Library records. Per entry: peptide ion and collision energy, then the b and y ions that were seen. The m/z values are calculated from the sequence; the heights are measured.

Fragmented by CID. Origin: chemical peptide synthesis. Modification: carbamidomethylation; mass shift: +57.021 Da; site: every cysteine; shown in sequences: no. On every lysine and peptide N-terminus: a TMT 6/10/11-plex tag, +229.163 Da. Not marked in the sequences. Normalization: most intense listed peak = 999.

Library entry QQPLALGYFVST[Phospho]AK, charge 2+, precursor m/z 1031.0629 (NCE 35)
peak_mz=358.2288 intensity=86 ion=b1
peak_mz=376.2757 intensity=150 ion=y1
peak_mz=447.3128 intensity=258 ion=y2
peak_mz=486.2874 intensity=236 ion=b2
peak_mz=583.3401 intensity=21 ion=b3
peak_mz=628.3268 intensity=21 ion=y3
peak_mz=696.4242 intensity=75 ion=b4
peak_mz=715.3589 intensity=54 ion=y4
peak_mz=739.8965 intensity=43 ion=y11++
peak_mz=767.4613 intensity=204 ion=b5
peak_mz=788.4229 intensity=11 ion=y12++
peak_mz=814.4273 intensity=43 ion=y5
peak_mz=852.4522 intensity=32 ion=y13++
peak_mz=880.5453 intensity=247 ion=b6
peak_mz=937.5668 intensity=999 ion=b7
peak_mz=961.4957 intensity=86 ion=y6
peak_mz=1100.6301 intensity=86 ion=b8
peak_mz=1124.5591 intensity=43 ion=y7
peak_mz=1181.5806 intensity=86 ion=y8
peak_mz=1247.6986 intensity=64 ion=b9
peak_mz=1294.6646 intensity=43 ion=y9
peak_mz=1346.7670 intensity=140 ion=b10
peak_mz=1365.7017 intensity=32 ion=y10
peak_mz=1433.7991 intensity=43 ion=b11
peak_mz=1478.7858 intensity=64 ion=y11
peak_mz=1575.8385 intensity=75 ion=y12
peak_mz=1685.8501 intensity=21 ion=b13
peak_mz=1703.8971 intensity=11 ion=y13

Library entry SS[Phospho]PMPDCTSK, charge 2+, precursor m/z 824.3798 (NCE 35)
peak_mz=317.2022 intensity=40 ion=b1
peak_mz=376.2757 intensity=60 ion=y1
peak_mz=463.3078 intensity=40 ion=y2
peak_mz=468.7365 intensity=10 ion=y6++
peak_mz=484.2006 intensity=170 ion=b2
peak_mz=564.3555 intensity=30 ion=y3
peak_mz=666.2823 intensity=20 ion=y9++
peak_mz=712.2938 intensity=230 ion=b4
peak_mz=724.3861 intensity=330 ion=y4
peak_mz=809.3466 intensity=40 ion=b5
peak_mz=924.3735 intensity=190 ion=b6
peak_mz=936.4658 intensity=370 ion=y6
peak_mz=1067.5062 intensity=20 ion=y7
peak_mz=1164.5591 intensity=999 ion=y8

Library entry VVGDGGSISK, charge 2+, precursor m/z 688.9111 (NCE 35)
peak_mz=329.2386 intensity=320 ion=b1
peak_mz=376.2757 intensity=130 ion=y1
peak_mz=428.3070 intensity=190 ion=b2
peak_mz=463.3078 intensity=220 ion=y2
peak_mz=485.3285 intensity=60 ion=b3
peak_mz=576.3918 intensity=60 ion=y3
peak_mz=600.3555 intensity=979 ion=b4
peak_mz=657.3769 intensity=90 ion=b5
peak_mz=663.4238 intensity=60 ion=y4
peak_mz=714.3984 intensity=50 ion=b6
peak_mz=720.4453 intensity=70 ion=y5
peak_mz=777.4668 intensity=999 ion=y6
peak_mz=801.4304 intensity=70 ion=b7
peak_mz=892.4937 intensity=60 ion=y7
peak_mz=914.5145 intensity=100 ion=b8
peak_mz=949.5152 intensity=340 ion=y8
peak_mz=1001.5465 intensity=80 ion=b9
peak_mz=1048.5836 intensity=470 ion=y9

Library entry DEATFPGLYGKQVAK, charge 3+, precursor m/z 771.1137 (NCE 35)
peak_mz=345.1971 intensity=210 ion=b1
peak_mz=376.2757 intensity=220 ion=y1
peak_mz=447.3128 intensity=300 ion=y2
peak_mz=474.2397 intensity=330 ion=b2
peak_mz=516.3525 intensity=70 ion=y5++
peak_mz=545.2769 intensity=480 ion=b3
peak_mz=546.3813 intensity=270 ion=y3
peak_mz=626.3949 intensity=430 ion=y7++
peak_mz=646.3245 intensity=390 ion=b4
peak_mz=674.4398 intensity=250 ion=y4
peak_mz=682.9370 intensity=160 ion=y8++
peak_mz=711.4477 intensity=120 ion=y9++
peak_mz=759.9741 intensity=999 ion=y10++
peak_mz=793.3929 intensity=599 ion=b5
peak_mz=819.4506 intensity=360 ion=b11++
peak_mz=833.5082 intensity=270 ion=y11++
peak_mz=883.4799 intensity=759 ion=b12++
peak_mz=890.4457 intensity=60 ion=b6
peak_mz=919.5507 intensity=470 ion=y13++
peak_mz=933.0141 intensity=480 ion=b13++
peak_mz=947.4672 intensity=160 ion=b7
peak_mz=968.5327 intensity=340 ion=b14++
peak_mz=984.0720 intensity=440 ion=y14++
peak_mz=1031.6978 intensity=50 ion=y5
peak_mz=1060.5513 intensity=220 ion=b8
peak_mz=1088.7192 intensity=210 ion=y6
peak_mz=1223.6146 intensity=90 ion=b9
peak_mz=1251.7825 intensity=90 ion=y7
peak_mz=1280.6360 intensity=30 ion=b10
peak_mz=1364.8666 intensity=90 ion=y8
peak_mz=1421.8881 intensity=30 ion=y9
peak_mz=1518.9408 intensity=110 ion=y10

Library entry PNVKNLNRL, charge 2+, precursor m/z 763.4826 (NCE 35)
peak_mz=288.2030 intensity=20 ion=y2
peak_mz=402.2459 intensity=40 ion=y3
peak_mz=441.2659 intensity=70 ion=b2
peak_mz=449.2997 intensity=30 ion=b4++
peak_mz=493.8191 intensity=10 ion=y6++
peak_mz=506.3212 intensity=50 ion=b5++
peak_mz=515.3300 intensity=40 ion=y4
peak_mz=540.3343 intensity=60 ion=b3
peak_mz=543.3533 intensity=20 ion=y7++
peak_mz=562.8632 intensity=40 ion=b6++
peak_mz=619.8847 intensity=110 ion=b7++
peak_mz=629.3729 intensity=170 ion=y5
peak_mz=697.9352 intensity=999 ion=b8++
peak_mz=897.5922 intensity=70 ion=b4
peak_mz=986.6309 intensity=130 ion=y6
peak_mz=1011.6351 intensity=70 ion=b5
peak_mz=1085.6992 intensity=40 ion=y7
peak_mz=1124.7192 intensity=50 ion=b6
peak_mz=1199.7422 intensity=40 ion=y8
peak_mz=1238.7621 intensity=70 ion=b7

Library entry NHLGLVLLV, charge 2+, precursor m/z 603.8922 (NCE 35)
peak_mz=231.1703 intensity=10 ion=y2
peak_mz=326.1924 intensity=20 ion=b4++
peak_mz=344.2131 intensity=20 ion=b1
peak_mz=382.7345 intensity=80 ion=b5++
peak_mz=432.2893 intensity=370 ion=y8++
peak_mz=443.3228 intensity=10 ion=y4
peak_mz=481.2720 intensity=20 ion=b2
peak_mz=488.8107 intensity=999 ion=b7++
peak_mz=545.3527 intensity=529 ion=b8++
peak_mz=556.4069 intensity=10 ion=y5
peak_mz=594.3561 intensity=180 ion=b3
peak_mz=764.4617 intensity=30 ion=b5
peak_mz=863.5300 intensity=60 ion=b6
peak_mz=976.6141 intensity=30 ion=b7

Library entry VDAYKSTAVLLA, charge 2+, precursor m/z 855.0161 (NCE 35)
peak_mz=329.2386 intensity=10 ion=b1
peak_mz=444.2656 intensity=70 ion=b2
peak_mz=515.3027 intensity=10 ion=b3
peak_mz=561.8316 intensity=20 ion=b6++
peak_mz=597.8684 intensity=10 ion=y9++
peak_mz=612.3555 intensity=70 ion=b7++
peak_mz=633.3870 intensity=40 ion=y10++
peak_mz=647.8740 intensity=280 ion=b8++
peak_mz=678.3660 intensity=10 ion=b4
peak_mz=697.4082 intensity=699 ion=b9++
peak_mz=753.9503 intensity=999 ion=b10++
peak_mz=810.4922 intensity=609 ion=b11++
peak_mz=1031.6663 intensity=10 ion=y8
peak_mz=1035.6239 intensity=20 ion=b5
peak_mz=1194.7295 intensity=10 ion=y9
peak_mz=1265.7666 intensity=50 ion=y10
peak_mz=1294.7407 intensity=10 ion=b8
peak_mz=1380.7936 intensity=20 ion=y11
peak_mz=1393.8091 intensity=10 ion=b9

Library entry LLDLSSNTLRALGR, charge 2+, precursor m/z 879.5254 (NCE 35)
peak_mz=343.2543 intensity=250 ion=b1
peak_mz=345.2245 intensity=30 ion=y3
peak_mz=416.2616 intensity=80 ion=y4
peak_mz=456.3383 intensity=80 ion=b2
peak_mz=571.3653 intensity=999 ion=b3
peak_mz=572.3627 intensity=190 ion=y5
peak_mz=594.3464 intensity=549 ion=y11++
peak_mz=651.8599 intensity=50 ion=y12++
peak_mz=671.8983 intensity=50 ion=b10++
peak_mz=684.4493 intensity=60 ion=b4
peak_mz=685.4468 intensity=50 ion=y6
peak_mz=707.4168 intensity=40 ion=b11++
peak_mz=708.4019 intensity=40 ion=y13++
peak_mz=763.9588 intensity=110 ion=b12++
peak_mz=771.4814 intensity=70 ion=b5
peak_mz=786.4944 intensity=40 ion=y7
peak_mz=792.4695 intensity=170 ion=b13++
peak_mz=858.5134 intensity=290 ion=b6
peak_mz=900.5374 intensity=30 ion=y8
peak_mz=972.5563 intensity=40 ion=b7
peak_mz=987.5694 intensity=30 ion=y9
peak_mz=1073.6040 intensity=30 ion=b8
peak_mz=1074.6014 intensity=40 ion=y10
peak_mz=1186.6881 intensity=50 ion=b9
peak_mz=1187.6855 intensity=669 ion=y11
peak_mz=1302.7124 intensity=60 ion=y12
peak_mz=1342.7892 intensity=70 ion=b10
peak_mz=1413.8263 intensity=20 ion=b11
peak_mz=1415.7965 intensity=70 ion=y13
peak_mz=1526.9104 intensity=30 ion=b12
peak_mz=1583.9318 intensity=110 ion=b13

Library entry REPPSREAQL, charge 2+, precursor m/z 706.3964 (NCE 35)
peak_mz=386.2713 intensity=370 ion=b1
peak_mz=460.2402 intensity=10 ion=y4
peak_mz=476.7799 intensity=160 ion=b6++
peak_mz=515.3139 intensity=529 ion=b2
peak_mz=541.3012 intensity=90 ion=b7++
peak_mz=576.8198 intensity=80 ion=b8++
peak_mz=612.3667 intensity=10 ion=b3
peak_mz=616.3413 intensity=20 ion=y5
peak_mz=640.8491 intensity=569 ion=b9++
peak_mz=796.4515 intensity=10 ion=b5
peak_mz=800.4261 intensity=20 ion=y7
peak_mz=897.4789 intensity=999 ion=y8
peak_mz=1026.5215 intensity=150 ion=y9

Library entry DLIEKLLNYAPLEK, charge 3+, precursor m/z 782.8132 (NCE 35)
peak_mz=345.1971 intensity=80 ion=b1
peak_mz=358.2312 intensity=30 ion=y4++
peak_mz=376.2757 intensity=110 ion=y1
peak_mz=458.2812 intensity=50 ion=b2
peak_mz=505.3183 intensity=80 ion=y2
peak_mz=529.3365 intensity=120 ion=b5++
peak_mz=571.3653 intensity=120 ion=b3
peak_mz=585.8785 intensity=260 ion=b6++
peak_mz=618.4024 intensity=50 ion=y3
peak_mz=642.4206 intensity=260 ion=b7++
peak_mz=699.4421 intensity=999 ion=b8++
peak_mz=715.4551 intensity=889 ion=y4
peak_mz=780.9737 intensity=70 ion=b9++
peak_mz=786.4922 intensity=160 ion=y5
peak_mz=816.4922 intensity=789 ion=b10++
peak_mz=824.0159 intensity=70 ion=y10++
peak_mz=865.0187 intensity=20 ion=b11++
peak_mz=888.5372 intensity=80 ion=y11++
peak_mz=921.5607 intensity=20 ion=b12++
peak_mz=945.0792 intensity=40 ion=y12++
peak_mz=949.5556 intensity=130 ion=y6
peak_mz=986.0820 intensity=40 ion=b13++
peak_mz=1001.6213 intensity=60 ion=y13++
peak_mz=1057.6658 intensity=20 ion=b5
peak_mz=1063.5985 intensity=170 ion=y7
peak_mz=1170.7499 intensity=20 ion=b6
peak_mz=1176.6826 intensity=60 ion=y8
peak_mz=1283.8339 intensity=20 ion=b7
peak_mz=1289.7666 intensity=20 ion=y9
peak_mz=1397.8768 intensity=10 ion=b8
peak_mz=1560.9402 intensity=10 ion=b9
peak_mz=1631.9773 intensity=30 ion=b10

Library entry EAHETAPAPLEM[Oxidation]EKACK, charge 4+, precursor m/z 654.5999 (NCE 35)
peak_mz=284.1581 intensity=50 ion=b3++
peak_mz=348.6794 intensity=110 ion=b4++
peak_mz=359.2128 intensity=30 ion=b1
peak_mz=376.2757 intensity=50 ion=y1
peak_mz=399.2032 intensity=260 ion=b5++
peak_mz=430.2499 intensity=50 ion=b2
peak_mz=434.7217 intensity=460 ion=b6++
peak_mz=483.2481 intensity=160 ion=b7++
peak_mz=494.9402 intensity=10 ion=y8+++
peak_mz=518.7667 intensity=260 ion=b8++
peak_mz=527.2911 intensity=559 ion=y9+++
peak_mz=536.3064 intensity=20 ion=y2
peak_mz=547.3256 intensity=30 ion=y5++
peak_mz=550.9702 intensity=30 ion=y10+++
peak_mz=567.3088 intensity=130 ion=b3
peak_mz=583.3211 intensity=999 ion=y11+++
peak_mz=607.3435 intensity=140 ion=y3
peak_mz=620.8433 intensity=30 ion=y6++
peak_mz=623.8351 intensity=70 ion=b10++
peak_mz=640.6827 intensity=50 ion=y13+++
peak_mz=670.3520 intensity=10 ion=b14+++
peak_mz=683.6969 intensity=20 ion=y14+++
peak_mz=685.3646 intensity=60 ion=y7++
peak_mz=688.3564 intensity=30 ion=b11++
peak_mz=694.0310 intensity=10 ion=b15+++
peak_mz=696.3514 intensity=30 ion=b4
peak_mz=729.3832 intensity=10 ion=y15+++
peak_mz=741.9067 intensity=30 ion=y8++
peak_mz=747.3746 intensity=10 ion=b16+++
peak_mz=753.0622 intensity=40 ion=y16+++
peak_mz=761.8741 intensity=10 ion=b12++
peak_mz=790.4330 intensity=390 ion=y9++
peak_mz=797.3991 intensity=30 ion=b5
peak_mz=825.9516 intensity=50 ion=y10++
peak_mz=826.3954 intensity=80 ion=b13++
peak_mz=868.4362 intensity=250 ion=b6
peak_mz=874.4780 intensity=739 ion=y11++
peak_mz=909.9965 intensity=130 ion=y12++
peak_mz=960.5204 intensity=90 ion=y13++
peak_mz=1036.5261 intensity=60 ion=b8